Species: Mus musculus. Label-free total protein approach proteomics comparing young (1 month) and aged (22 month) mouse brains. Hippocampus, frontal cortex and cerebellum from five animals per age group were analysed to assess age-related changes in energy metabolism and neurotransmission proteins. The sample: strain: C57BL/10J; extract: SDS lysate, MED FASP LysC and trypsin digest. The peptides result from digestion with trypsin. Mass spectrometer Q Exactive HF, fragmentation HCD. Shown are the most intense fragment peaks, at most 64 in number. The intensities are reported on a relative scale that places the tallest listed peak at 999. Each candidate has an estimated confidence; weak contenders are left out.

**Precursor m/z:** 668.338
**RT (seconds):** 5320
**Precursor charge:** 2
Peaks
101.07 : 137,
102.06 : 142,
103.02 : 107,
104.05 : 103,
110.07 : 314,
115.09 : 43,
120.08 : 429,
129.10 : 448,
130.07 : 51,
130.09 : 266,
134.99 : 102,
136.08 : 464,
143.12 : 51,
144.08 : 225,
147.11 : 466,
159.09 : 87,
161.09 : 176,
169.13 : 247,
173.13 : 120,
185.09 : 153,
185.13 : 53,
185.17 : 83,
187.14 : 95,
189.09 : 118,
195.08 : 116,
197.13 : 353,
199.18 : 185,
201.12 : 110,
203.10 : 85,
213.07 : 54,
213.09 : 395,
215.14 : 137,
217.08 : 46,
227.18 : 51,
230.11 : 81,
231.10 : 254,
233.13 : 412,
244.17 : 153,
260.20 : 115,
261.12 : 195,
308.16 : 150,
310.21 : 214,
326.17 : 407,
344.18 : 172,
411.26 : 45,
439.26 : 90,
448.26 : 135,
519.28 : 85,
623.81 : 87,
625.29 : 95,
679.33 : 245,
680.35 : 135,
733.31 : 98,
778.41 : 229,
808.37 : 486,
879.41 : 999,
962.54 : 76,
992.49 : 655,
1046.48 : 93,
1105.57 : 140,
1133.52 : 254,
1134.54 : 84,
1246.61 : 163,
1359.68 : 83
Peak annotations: y8+ (879.41); y9+ (992.49); y7+ (808.37); y1+ (147.11); y1-H2O+ (129.10); b3-H2O+ (326.17); b2-H2O+ (213.09); int TI-H2O (197.13); y1-NH3+ (130.09); b2+ (231.10); y6+ (679.33); int IL-CO (199.18); b3+ (344.18); a1+ (102.06); y10+ (1105.57); int TI (215.14); immonium Q (101.07); y4+ (448.26); y2+ (260.20); immonium M (104.05); int TI-CO (187.14); b4-H2O+ (439.26); a2+ (203.10); int LA (185.13); int IL (227.18)
Match: ETILAECQGMIK (0.99)
Modified residues: none
Calculated mass: 1334.6574 Da
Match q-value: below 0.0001
Species: Mus musculus